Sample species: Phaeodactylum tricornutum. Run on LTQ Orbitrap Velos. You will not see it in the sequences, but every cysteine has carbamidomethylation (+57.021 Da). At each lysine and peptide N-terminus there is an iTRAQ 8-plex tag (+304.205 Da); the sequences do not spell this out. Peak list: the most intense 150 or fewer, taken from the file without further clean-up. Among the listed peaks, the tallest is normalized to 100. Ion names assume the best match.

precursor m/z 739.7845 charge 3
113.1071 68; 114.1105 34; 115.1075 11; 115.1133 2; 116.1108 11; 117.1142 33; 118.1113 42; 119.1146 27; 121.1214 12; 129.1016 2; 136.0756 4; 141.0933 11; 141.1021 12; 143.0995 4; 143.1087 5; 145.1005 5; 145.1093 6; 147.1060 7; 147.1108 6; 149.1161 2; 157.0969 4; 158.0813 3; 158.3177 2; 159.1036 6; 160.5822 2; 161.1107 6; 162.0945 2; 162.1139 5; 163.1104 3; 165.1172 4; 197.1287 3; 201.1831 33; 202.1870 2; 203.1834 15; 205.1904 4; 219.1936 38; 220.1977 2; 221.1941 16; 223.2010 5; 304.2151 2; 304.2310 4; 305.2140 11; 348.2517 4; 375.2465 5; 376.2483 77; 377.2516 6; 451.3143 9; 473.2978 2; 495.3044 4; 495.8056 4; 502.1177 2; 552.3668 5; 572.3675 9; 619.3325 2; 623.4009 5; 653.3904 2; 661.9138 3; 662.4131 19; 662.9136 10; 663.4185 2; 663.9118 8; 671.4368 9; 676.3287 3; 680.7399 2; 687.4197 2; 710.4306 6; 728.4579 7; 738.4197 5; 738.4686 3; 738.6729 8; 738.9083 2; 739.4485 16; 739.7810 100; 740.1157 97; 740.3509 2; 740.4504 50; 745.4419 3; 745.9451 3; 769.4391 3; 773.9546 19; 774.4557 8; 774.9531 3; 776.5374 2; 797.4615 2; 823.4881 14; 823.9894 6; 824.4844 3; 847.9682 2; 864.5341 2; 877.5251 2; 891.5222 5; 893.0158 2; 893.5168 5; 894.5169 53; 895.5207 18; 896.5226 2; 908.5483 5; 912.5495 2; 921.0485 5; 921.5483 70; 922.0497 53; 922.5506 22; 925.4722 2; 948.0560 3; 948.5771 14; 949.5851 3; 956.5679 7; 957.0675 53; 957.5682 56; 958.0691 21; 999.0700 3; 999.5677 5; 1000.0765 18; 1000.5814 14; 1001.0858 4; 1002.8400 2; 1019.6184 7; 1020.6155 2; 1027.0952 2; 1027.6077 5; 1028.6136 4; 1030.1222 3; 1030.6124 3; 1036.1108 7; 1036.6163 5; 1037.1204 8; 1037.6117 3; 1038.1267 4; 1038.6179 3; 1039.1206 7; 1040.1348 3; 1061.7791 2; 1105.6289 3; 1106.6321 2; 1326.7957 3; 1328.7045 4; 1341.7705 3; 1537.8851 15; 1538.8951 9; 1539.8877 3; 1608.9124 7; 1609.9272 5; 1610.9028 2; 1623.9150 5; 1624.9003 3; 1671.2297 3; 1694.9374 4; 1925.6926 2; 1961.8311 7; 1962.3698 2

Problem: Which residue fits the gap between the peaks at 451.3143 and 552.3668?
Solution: The spacing of 101.0525 matches threonine (T), whose residue mass is 101.0477.

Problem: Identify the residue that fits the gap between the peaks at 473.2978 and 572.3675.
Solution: The step is 99.0697; valine (V) has residue mass 99.0684 and matches it.

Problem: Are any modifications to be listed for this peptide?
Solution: None to report.

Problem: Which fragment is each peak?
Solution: y(1) +K 451.3143, y(2) +T 552.3668, y(3) +A 623.4009, y(4) +S 710.4306, y(5) +S 797.4615, y(6) +P 894.5169, y(8)++ +YK 745.4419, y(9)++ +G 773.9546, y(10)++ +V 823.4881, y(12)++ +PV 921.5483, b(1) +A 376.2483, b(2) +P 473.2978, b(3) +V 572.3675, b(4) +V 671.4368, b(5) +G 728.4579, b(6) +Y 891.5222, b(7)++ +K 662.4131, y(12)-H2O++ 912.5495, a(1) 348.2517, precursor+++ 739.7810, int. VG-CO 129.1016, int. VG 157.0969, int. PV 197.1287, int. GYK 653.3904, int. PVVGYK 948.5771, immonium Y 136.0756, tag ion 305.2140, reporter ion 113.1071, reporter ion 114.1105, reporter ion 115.1075, reporter ion 115.1133, reporter ion 116.1108, reporter ion 117.1142, reporter ion 118.1113, reporter ion 119.1146, reporter ion 121.1214, b(1) isotope 377.2516, b(7)++ isotope 662.9136, b(7)++ 2nd isotope 663.4185, precursor+++ isotope 740.1157, precursor+++ 2nd isotope 740.4504, y(8)++ isotope 745.9451, y(9)++ isotope 774.4557, y(9)++ 2nd isotope 774.9531, y(10)++ isotope 823.9894, y(10)++ 2nd isotope 824.4844, y(6) isotope 895.5207, y(6) 2nd isotope 896.5226, y(12)++ isotope 922.0497, y(12)++ 2nd isotope 922.5506, int. PVVGYK isotope 949.5851

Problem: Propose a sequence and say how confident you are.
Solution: APVVGYKPSSATK
Confidence: 99%

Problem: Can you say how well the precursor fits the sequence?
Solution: Using the theoretical m/z of 739.7838, one obtains an error of +0.9 ppm.

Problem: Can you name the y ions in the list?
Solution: y1, y2, y3, y4, y5, y6, y8, y9, y10 and y12.

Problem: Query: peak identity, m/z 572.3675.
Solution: At m/z 572.3675: b(3), corresponding to the first 3 residues (APV), charge 1+.